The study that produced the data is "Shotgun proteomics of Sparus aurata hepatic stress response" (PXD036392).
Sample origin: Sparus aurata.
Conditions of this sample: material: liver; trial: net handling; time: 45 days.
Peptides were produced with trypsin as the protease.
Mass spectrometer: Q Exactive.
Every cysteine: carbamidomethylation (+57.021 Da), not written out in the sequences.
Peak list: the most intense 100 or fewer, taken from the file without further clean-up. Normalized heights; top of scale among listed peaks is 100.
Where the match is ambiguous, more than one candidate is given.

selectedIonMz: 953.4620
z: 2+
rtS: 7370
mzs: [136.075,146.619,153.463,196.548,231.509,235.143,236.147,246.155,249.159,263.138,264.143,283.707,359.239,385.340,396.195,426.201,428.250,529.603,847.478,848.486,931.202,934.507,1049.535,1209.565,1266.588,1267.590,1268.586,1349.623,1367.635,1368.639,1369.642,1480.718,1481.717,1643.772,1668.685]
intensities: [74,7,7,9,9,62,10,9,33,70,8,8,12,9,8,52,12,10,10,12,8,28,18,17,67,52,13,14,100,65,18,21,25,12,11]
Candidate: YVYITGCDSGFGNLLAR
ID confidence: 99%
Monoisotopic mass: 1904.9091 Da
Mass error: +0.2 ppm
Share of listed intensity explained: 84%
Protein match: Dehydrogenase/reductase 9 (DHRS9, A0A671UUN0)
Residues whose order the peaks leave open: Y1-V2, G10-L14, A16-R17
Identified fragments:
  136.075 Y immonium
  235.143 a2
  236.147 a2 isotope
  246.155 y2
  263.138 b2
  264.143 b2 isotope
  359.239 y3
  426.201 b3
  847.478 y8
  934.507 y9
  1049.535 y10
  1209.565 y11
  1266.588 y12
  1267.590 y12 isotope
  1268.586 y12 2nd isotope
  1349.623 y13-18
  1367.635 y13
  1368.639 y13 isotope
  1369.642 y13 2nd isotope
  1480.718 y14
  1481.717 y14 isotope
  1643.772 y15